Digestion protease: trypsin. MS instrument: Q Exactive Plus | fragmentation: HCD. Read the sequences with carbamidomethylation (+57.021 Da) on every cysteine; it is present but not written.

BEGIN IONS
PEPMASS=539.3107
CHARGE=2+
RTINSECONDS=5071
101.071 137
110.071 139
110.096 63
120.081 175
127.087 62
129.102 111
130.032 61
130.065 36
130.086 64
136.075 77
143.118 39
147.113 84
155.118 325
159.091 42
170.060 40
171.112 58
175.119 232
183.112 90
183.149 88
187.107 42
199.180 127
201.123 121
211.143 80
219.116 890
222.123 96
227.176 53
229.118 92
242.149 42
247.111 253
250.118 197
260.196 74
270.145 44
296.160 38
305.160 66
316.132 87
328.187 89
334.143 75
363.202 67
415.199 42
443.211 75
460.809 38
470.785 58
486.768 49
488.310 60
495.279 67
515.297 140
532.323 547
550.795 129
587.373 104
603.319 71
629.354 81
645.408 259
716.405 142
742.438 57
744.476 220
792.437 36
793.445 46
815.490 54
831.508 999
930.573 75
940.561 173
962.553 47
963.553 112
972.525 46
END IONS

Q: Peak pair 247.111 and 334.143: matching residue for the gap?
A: The spacing of 87.032 matches serine (S), whose residue mass is 87.032.

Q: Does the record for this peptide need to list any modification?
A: Yes, the peptide has oxidation on M1.

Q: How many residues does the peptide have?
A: Its length is 9 residues.

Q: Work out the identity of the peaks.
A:
175.119,y1
532.323,y4
645.408,y5
744.476,y6
831.508,y7
930.573,y8
247.111,b2
334.143,b3
305.160,y2-17
515.297,y4-17
183.112,b2-64
270.145,b3-64
316.132,b3-18
415.199,b4-18
219.116,a2
183.149,LP-28 internal
187.107,VS internal
211.143,LP internal
120.081,imm F

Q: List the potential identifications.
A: M[+15.9949]VSVLPIFR
Reliability: almost certain
Probably mixed in: LLQHHITEQLQDIVDILK, 4+, precursor 539.81. Ions: y1 147.113, b2 227.176, y2 260.196, y4 488.310, y5 587.373, b5 629.354, b6 742.438, y7 815.490, b8 972.525